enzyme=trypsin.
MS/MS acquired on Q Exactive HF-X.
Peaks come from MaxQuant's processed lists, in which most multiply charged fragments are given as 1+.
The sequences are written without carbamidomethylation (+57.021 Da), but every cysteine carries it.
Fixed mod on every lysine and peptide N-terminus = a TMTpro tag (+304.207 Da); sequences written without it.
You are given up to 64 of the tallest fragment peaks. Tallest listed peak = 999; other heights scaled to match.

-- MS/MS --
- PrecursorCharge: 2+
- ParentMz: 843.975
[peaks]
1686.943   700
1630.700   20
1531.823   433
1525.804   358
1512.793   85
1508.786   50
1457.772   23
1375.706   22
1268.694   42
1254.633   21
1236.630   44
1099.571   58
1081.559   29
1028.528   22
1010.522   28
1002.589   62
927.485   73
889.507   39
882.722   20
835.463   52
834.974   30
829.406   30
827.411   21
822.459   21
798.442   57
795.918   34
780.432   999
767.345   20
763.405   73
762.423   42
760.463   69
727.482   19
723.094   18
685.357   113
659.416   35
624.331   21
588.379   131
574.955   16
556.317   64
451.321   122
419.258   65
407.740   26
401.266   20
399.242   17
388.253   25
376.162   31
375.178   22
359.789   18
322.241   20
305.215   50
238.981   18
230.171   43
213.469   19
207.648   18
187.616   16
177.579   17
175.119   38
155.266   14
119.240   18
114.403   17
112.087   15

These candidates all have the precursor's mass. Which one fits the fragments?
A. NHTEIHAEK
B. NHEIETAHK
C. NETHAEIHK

NHEIETAHK, option B. b and y ions matched: 5 for A, 15 for B and 6 for C.

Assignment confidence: almost certain, 99%
Identified fragments:
| m/z | ion |
|---|---|
| 305.215 | tag ion |
| 419.258 | b1 |
| 451.321 | y1 |
| 556.317 | b2 |
| 588.379 | y2 |
| 659.416 | y3 |
| 685.357 | b3 |
| 760.463 | y4 |
| 780.432 | b4-H2O |
| 798.442 | b4 |
| 834.974 | p-H2O(2+) |
| 835.463 | p-NH3(2+) |
| 889.507 | y5 |
| 927.485 | b5 |
| 1002.589 | y6 |
| 1010.522 | b6-H2O |
| 1028.528 | b6 |
| 1081.559 | b7-H2O |
| 1099.571 | b7 |
| 1236.630 | b8 |
| 1268.694 | y8 |
| 1686.943 | p |